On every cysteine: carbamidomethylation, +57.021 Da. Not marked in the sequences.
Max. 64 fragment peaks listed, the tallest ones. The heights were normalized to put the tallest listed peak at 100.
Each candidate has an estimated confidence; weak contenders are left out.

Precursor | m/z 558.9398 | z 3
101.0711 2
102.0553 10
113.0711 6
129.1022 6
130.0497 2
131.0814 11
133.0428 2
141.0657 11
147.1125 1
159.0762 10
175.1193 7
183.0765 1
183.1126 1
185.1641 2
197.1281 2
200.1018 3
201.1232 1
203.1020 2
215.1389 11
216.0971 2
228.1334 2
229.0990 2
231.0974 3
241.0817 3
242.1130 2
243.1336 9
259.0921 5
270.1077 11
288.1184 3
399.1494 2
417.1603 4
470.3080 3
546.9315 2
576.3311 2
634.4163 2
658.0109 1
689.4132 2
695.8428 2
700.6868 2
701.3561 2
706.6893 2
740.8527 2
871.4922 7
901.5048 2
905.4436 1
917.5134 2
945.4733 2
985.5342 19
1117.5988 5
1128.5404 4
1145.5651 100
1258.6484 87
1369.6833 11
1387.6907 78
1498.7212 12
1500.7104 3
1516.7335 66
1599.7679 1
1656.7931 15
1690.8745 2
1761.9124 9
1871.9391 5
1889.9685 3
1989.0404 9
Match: GTEEICNGGMRPVVR
Certainty: confident, 99%
Calculated monoisotopic mass: 1673.7978 Da; Error: -0.1 ppm; Explained intensity: 82%; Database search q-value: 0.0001; Protein's organism: Homo sapiens; Order not fixed by the main ion series: G1-T2, G8-R11, P12-V14
Fragment assignments:
m/z 175.1193: y1
m/z 470.3080: y4
m/z 871.4922: y8
m/z 985.5342: y9
m/z 1145.5651: y10
m/z 1258.6484: y11
m/z 1387.6907: y12
m/z 1516.7335: y13
m/z 159.0762: b2
m/z 288.1184: b3
m/z 417.1603: b4
m/z 1128.5404: y10-NH3
m/z 1369.6833: y12-H2O
m/z 1498.7212: y13-H2O
m/z 1599.7679: y14-H2O
m/z 141.0657: b2-H2O
m/z 270.1077: b3-H2O
m/z 399.1494: b4-H2O
m/z 131.0814: a2
m/z 197.1281: int PV
m/z 203.1020: int TE-CO
m/z 215.1389: int EI-CO
m/z 231.0974: int TE
m/z 241.0817: int EE-H2O
m/z 243.1336: int EI
m/z 259.0921: int EE
m/z 102.0553: immonium E
m/z 133.0428: immonium C(cam)

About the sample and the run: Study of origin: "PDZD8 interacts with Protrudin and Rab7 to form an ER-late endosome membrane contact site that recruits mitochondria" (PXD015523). This one is from Homo sapiens. The proteins had been digested by trypsin. What were the spectra measured on? Q Exactive Plus. Charge deconvolution was applied to those fragments whose charge was readable.